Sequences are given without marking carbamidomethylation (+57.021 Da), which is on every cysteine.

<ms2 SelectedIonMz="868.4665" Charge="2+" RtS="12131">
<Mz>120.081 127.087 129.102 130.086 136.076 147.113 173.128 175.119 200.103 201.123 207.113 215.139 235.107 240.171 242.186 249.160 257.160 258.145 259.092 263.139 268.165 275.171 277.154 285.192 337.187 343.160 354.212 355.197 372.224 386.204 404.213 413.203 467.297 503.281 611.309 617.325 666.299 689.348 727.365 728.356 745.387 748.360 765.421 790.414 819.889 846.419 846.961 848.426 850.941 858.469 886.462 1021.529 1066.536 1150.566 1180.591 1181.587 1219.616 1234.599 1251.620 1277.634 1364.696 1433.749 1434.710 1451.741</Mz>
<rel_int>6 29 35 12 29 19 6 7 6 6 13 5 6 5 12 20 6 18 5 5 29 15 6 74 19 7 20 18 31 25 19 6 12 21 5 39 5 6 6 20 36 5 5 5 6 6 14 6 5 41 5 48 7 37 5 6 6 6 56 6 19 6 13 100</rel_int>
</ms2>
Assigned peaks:
ion	m/z
a1	129.102
y1-NH3	130.086
imm Y	136.076
y1	147.113
int. SL-CO	173.128
int. SL	201.123
int. LT	215.139
int. YL-CO	249.160
y2-H2O	257.160
y2-NH3	258.145
b2-NH3	268.165
y2	275.171
int. YL	277.154
b2	285.192
int. NVE	343.160
b3-H2O	354.212
b3-NH3	355.197
b3	372.224
y3-H2O	386.204
y3	404.213
b4-H2O	467.297
y4	503.281
y5	617.325
y6-H2O	727.365
y6-NH3	728.356
y6	745.387
y13 2+	790.414
y7	858.469
y8	1021.529
y9	1150.566
y10-NH3	1234.599
y10	1251.620
y11	1364.696
y12-NH3	1434.710
y12	1451.741
Interpretation: [+43.0058]-IKSLTEYLQNVEQK [0.98]
Mods: carbamylation on the N-terminus
Molecular formula: C76H126N20O26
Precursor mass error: +1.9 ppm
Protein: Kinesin-1 heavy chain (KIF5B, P33176)
Protein positions: 643-656
Order taken from the database: none

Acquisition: The analysed material came from Homo sapiens. Conditions of this sample: strain: LoVo. The peptides come from proteins digested with trypsin. The method of fragmentation was HCD.